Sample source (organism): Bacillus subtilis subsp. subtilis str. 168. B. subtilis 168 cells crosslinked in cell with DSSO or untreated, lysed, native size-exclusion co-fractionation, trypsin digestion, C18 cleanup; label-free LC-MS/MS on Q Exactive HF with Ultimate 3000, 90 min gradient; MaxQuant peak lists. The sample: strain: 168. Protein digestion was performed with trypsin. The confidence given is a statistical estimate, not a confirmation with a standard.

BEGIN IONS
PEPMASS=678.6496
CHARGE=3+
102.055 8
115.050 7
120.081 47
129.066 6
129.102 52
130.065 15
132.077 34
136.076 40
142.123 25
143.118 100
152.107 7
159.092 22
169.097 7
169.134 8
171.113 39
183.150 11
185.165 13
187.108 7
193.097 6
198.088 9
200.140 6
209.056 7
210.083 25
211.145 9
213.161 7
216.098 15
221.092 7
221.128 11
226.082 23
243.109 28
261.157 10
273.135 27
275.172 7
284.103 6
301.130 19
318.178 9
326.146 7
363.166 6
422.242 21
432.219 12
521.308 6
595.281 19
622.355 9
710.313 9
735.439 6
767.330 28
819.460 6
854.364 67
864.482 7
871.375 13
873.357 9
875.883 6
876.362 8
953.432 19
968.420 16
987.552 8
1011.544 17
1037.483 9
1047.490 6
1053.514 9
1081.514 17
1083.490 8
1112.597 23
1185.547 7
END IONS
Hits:
1) GILGYSEEPLVSGDYNGNK, carrying a sodium ion in place of a proton (+21.982 Da) at an undetermined site (0.90)
Species: Bacillus subtilis
Ion assignments: 261.157 [y2], 318.178 [y3], 432.219 [y4], 595.281 [y5], 710.313 [y6], 767.330 [y7], 854.364 [y8], 953.432 [y9], 875.883 [y16²⁺], 171.113 [b2], 871.375 [b8], 968.420 [b9], 1081.514 [b10], 129.102 [y1-H2O], 143.118 [a2], 102.055 [immonium E], 136.076 [immonium Y]